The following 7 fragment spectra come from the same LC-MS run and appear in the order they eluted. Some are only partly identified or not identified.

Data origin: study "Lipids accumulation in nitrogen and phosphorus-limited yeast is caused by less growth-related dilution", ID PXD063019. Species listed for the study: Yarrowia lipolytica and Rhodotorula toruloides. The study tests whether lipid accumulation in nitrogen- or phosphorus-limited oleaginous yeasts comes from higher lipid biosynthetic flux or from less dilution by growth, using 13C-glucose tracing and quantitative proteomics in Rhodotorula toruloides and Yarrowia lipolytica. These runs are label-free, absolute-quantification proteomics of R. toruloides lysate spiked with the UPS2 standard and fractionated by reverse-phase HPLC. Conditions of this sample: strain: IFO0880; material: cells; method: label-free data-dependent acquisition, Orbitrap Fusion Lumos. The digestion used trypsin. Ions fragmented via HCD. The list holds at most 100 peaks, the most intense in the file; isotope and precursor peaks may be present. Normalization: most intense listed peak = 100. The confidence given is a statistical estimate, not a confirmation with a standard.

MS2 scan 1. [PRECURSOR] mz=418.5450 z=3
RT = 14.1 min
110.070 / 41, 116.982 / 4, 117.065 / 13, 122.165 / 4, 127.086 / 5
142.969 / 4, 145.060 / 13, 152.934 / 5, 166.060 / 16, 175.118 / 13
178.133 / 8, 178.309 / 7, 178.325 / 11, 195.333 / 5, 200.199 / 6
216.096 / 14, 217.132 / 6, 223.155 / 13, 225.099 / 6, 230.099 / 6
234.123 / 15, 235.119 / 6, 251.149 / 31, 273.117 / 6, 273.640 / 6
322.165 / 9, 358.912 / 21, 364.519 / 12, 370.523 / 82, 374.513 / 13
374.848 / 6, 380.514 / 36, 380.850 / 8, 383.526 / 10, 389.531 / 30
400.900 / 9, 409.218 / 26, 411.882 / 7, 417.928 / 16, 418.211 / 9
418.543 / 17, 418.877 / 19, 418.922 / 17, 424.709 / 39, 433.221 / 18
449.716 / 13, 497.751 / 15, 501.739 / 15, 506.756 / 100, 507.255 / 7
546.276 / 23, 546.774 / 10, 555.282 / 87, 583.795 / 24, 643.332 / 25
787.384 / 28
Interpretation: LHSQGSPHSFR at M+1, high
Bonds covered: 7 of 10 | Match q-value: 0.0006
Fragment ions: 110.070 (Imm-H), 175.118 (y1), 223.155 (a2), 251.149 (b2), 273.117 (SQG internal), 273.640 (y4++), 322.165 (y5++), 380.514 (y10+++), 380.850 (y10+++ M+1), 409.218 (y3), 418.211 (precursor+++), 418.543 (precursor+++ M+1), 418.877 (precursor+++ M+2), 449.716 (y8-NH3++), 501.739 (y9++), 546.276 (y4), 643.332 (y5), 787.384 (y7)

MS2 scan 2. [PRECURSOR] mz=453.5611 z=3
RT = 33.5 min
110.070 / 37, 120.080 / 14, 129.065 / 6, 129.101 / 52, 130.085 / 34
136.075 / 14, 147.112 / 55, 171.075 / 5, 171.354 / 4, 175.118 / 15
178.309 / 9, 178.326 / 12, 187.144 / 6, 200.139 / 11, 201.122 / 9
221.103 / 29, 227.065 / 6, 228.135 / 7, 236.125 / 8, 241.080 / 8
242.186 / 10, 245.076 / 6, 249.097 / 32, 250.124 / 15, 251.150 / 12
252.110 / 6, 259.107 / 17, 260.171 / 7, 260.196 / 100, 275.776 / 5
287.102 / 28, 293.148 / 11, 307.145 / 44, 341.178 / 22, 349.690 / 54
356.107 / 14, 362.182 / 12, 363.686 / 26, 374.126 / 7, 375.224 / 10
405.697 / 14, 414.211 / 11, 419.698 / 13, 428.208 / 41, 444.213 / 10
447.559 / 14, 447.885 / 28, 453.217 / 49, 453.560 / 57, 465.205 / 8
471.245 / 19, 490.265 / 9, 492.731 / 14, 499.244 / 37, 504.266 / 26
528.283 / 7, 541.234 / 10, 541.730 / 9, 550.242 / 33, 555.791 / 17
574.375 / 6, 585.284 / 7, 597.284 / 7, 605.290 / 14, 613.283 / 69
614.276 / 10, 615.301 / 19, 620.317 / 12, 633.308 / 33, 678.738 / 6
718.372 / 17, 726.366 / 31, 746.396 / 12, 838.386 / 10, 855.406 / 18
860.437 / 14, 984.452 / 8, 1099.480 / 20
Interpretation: [Glu->pyro-Glu]-EHLHNLEEDLK, medium
Fragment ions: 110.070 (Imm-H), 129.101 (y1-H2O), 130.085 (y1-NH3), 147.112 (y1), 200.139 (NL-CO internal), 221.103 (a2), 227.065 (ED-H2O internal), 228.135 (NL internal), 242.186 (y2-H2O), 245.076 (ED internal), 249.097 (b2), 250.124 (b4++), 251.150 (HL internal), 252.110 (HN internal), 260.196 (y2), 307.145 (b5++), 362.182 (b3), 363.686 (b6++), 375.224 (y3), 419.698 (b7-NH3++), 428.208 (b7++), 447.559 (precursor-H2O+++), 447.885 (precursor-NH3+++), 453.560 (precursor+++), 471.245 (a4), 492.731 (b8++), 499.244 (b4), 504.266 (y4), 541.234 (b9-H2O++), 541.730 (b9-H2O++ M+1), 550.242 (b9++), 555.791 (y9++), 585.284 (a5), 613.283 (b5), 615.301 (y5-H2O), 633.308 (y5), 726.366 (b6), 746.396 (y6), 838.386 (b7-NH3), 855.406 (b7), 860.437 (y7), 984.452 (b8), 1099.480 (b9)

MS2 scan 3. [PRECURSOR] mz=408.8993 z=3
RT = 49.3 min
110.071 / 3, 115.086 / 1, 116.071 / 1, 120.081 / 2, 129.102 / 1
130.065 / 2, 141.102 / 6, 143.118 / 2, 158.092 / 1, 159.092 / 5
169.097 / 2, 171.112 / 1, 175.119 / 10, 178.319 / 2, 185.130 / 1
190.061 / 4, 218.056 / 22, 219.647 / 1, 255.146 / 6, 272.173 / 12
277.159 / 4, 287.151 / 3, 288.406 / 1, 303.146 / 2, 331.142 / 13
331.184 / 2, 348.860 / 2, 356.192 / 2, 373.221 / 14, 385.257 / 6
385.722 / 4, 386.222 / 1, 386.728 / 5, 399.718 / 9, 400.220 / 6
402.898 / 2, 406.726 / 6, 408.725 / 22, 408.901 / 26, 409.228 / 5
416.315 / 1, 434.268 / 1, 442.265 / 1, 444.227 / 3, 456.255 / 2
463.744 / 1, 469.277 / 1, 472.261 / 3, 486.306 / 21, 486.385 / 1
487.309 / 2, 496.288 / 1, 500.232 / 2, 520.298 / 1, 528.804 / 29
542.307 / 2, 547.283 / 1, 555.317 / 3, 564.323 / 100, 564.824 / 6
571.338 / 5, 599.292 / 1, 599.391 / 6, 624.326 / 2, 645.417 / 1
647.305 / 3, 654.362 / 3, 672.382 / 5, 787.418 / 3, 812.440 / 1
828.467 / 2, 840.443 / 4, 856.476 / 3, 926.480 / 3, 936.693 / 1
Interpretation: PALRDTWLPR, high
Bonds covered: 9 of 9 | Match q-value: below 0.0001
Fragment ions: 141.102 (a2), 158.092 (y1-NH3), 159.092 (Imm-W), 169.097 (b2), 175.119 (y1), 185.130 (AL internal), 219.647 (b4++), 255.146 (y2-NH3), 272.173 (y2), 277.159 (b5++), 385.257 (y3), 402.898 (precursor-H2O+++), 408.901 (precursor+++), 456.255 (ALRD internal), 463.744 (y7-NH3++), 472.261 (y7++), 528.804 (y8++), 555.317 (y9-H2O++), 564.323 (y9++), 564.824 (y9++ M+1), 571.338 (y4), 654.362 (b6), 672.382 (y5), 787.418 (y6), 812.440 (a7), 840.443 (b7), 926.480 (y7-NH3)

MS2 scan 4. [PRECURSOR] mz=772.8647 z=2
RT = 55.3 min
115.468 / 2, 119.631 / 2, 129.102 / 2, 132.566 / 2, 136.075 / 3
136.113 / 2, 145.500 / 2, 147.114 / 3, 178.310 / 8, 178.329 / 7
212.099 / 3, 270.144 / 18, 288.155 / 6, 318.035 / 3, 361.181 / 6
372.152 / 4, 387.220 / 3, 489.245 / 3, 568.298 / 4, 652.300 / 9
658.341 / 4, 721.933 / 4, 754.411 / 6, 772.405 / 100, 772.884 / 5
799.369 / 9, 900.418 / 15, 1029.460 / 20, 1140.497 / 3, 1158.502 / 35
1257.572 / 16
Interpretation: SSLVEETFYQGQ[Deamidated]R, fairly high
Bonds covered: 8 of 12 | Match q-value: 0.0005
Fragment ions: 136.075 (Imm-Y), 270.144 (b3-H2O), 288.155 (b3), 361.181 (y3), 387.220 (b4), 489.245 (y4), 652.300 (y5), 799.369 (y6), 900.418 (y7), 1029.460 (y8), 1140.497 (y9-H2O), 1158.502 (y9), 1257.572 (y10)

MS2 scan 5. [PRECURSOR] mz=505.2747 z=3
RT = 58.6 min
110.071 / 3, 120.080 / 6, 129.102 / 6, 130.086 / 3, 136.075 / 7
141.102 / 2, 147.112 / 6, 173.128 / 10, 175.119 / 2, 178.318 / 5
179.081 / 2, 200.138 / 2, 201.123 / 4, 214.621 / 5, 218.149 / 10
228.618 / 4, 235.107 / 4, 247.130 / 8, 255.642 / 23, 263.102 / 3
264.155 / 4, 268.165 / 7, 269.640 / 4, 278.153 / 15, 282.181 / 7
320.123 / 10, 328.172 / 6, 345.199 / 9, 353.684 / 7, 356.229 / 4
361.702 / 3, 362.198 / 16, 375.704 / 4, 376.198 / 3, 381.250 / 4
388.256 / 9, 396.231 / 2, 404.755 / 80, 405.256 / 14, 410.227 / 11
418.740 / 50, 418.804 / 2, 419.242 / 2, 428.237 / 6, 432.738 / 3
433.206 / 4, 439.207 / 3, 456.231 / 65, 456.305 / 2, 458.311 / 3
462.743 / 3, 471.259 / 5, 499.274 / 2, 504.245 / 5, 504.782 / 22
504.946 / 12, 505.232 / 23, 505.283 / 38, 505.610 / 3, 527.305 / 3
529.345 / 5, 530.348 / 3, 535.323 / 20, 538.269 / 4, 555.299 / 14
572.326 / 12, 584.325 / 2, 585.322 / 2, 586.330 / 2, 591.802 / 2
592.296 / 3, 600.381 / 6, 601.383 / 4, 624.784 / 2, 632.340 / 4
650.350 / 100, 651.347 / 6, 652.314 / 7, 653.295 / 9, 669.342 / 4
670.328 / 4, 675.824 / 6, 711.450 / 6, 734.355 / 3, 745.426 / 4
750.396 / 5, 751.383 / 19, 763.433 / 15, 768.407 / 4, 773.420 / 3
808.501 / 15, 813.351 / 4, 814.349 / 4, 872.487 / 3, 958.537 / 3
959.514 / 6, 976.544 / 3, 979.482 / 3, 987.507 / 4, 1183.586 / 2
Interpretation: RGNQVN[Ammonia-loss]VIDFGLAK, medium
Fragment ions: 120.080 (Imm-F), 129.102 (y1-H2O), 130.086 (y1-NH3), 147.112 (y1), 200.138 (y2-H2O), 201.123 (y2-NH3), 218.149 (y2), 228.618 (b4++), 235.107 (DF-CO internal), 263.102 (DF internal), 268.165 (y5++), 269.640 (b5-NH3++), 278.153 (b5++), 320.123 (DFG internal), 328.172 (b3), 376.198 (b7++), 388.256 (y4), 428.237 (a4), 432.738 (b8++), 433.206 (IDFG internal), 439.207 (b4-NH3), 456.231 (b4), 471.259 (y9-H2O++), 499.274 (precursor-H2O+++), 527.305 (a5), 535.323 (y5), 538.269 (b5-NH3), 555.299 (b5), 592.296 (b11++), 632.340 (y6-H2O), 650.350 (y6), 651.347 (y6 M+1), 652.314 (b6), 734.355 (b7-NH3), 745.426 (y7-H2O), 751.383 (b7), 763.433 (y7), 959.514 (y9), 1183.586 (b11)

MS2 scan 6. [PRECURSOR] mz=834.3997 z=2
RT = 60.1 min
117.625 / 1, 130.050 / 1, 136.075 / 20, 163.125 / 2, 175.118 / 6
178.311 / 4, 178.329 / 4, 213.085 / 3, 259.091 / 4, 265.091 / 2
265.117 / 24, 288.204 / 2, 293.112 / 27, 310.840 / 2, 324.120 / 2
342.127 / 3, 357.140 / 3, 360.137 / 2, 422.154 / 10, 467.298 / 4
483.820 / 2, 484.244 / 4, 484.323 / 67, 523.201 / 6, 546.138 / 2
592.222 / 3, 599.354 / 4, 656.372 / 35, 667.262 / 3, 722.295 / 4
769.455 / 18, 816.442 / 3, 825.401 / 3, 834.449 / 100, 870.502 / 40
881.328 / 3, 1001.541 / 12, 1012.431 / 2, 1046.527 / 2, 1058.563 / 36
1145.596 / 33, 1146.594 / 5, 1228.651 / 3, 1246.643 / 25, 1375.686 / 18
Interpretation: YEETSGMTIGDPVLR, high
Bonds covered: 12 of 14 | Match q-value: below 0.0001 | Cleavage: one end was not made by the enzyme
Fragment ions: 136.075 (Imm-Y), 175.118 (y1), 213.085 (DP internal), 259.091 (EE internal), 265.117 (a2), 288.204 (y2), 293.112 (b2), 342.127 (EET-H2O internal), 360.137 (EET internal), 422.154 (b3), 467.298 (y4-NH3), 484.323 (y4), 523.201 (b4), 592.222 (b5-H2O), 599.354 (y5), 656.372 (y6), 667.262 (b6), 769.455 (y7), 825.401 (precursor-H2O++), 870.502 (y8), 881.328 (b8-H2O), 1001.541 (y9), 1012.431 (b9), 1058.563 (y10), 1145.596 (y11), 1146.594 (y11 M+1), 1246.643 (y12), 1375.686 (y13)

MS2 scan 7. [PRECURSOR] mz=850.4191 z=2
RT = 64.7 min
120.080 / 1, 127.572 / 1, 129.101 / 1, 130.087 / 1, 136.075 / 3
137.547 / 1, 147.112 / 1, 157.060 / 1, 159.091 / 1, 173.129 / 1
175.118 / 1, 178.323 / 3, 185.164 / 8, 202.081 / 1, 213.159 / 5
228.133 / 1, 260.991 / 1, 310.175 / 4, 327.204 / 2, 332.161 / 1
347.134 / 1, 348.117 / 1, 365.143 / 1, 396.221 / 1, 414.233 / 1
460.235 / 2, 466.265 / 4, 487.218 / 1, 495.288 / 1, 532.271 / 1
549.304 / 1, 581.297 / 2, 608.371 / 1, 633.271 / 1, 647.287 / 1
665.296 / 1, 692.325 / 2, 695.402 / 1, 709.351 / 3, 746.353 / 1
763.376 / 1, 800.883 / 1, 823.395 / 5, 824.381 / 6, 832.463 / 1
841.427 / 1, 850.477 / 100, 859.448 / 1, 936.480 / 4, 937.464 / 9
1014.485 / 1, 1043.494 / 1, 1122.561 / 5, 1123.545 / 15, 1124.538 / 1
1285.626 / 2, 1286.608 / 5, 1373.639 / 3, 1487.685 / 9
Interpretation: VLNSYWIN[Deamidated]QDGVYK, high
Bonds covered: 12 of 13 | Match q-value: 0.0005
Fragment ions: 129.101 (y1-H2O), 130.087 (y1-NH3), 136.075 (Imm-Y), 147.112 (y1), 159.091 (Imm-W), 185.164 (a2), 202.081 (NS internal), 213.159 (b2), 228.133 (LN internal), 310.175 (y2), 327.204 (b3), 347.134 (NSY-H2O internal), 365.143 (NSY internal), 396.221 (b4-H2O), 414.233 (b4), 460.235 (y8-H2O++), 466.265 (y4), 581.297 (y5), 692.325 (y6-NH3), 709.351 (y6), 746.353 (b6-NH3), 763.376 (b6), 800.883 (y13++), 824.381 (y7), 841.427 (precursor-H2O++), 859.448 (b7-NH3), 937.464 (y8), 1123.545 (y9), 1286.608 (y10), 1373.639 (y11), 1487.685 (y12)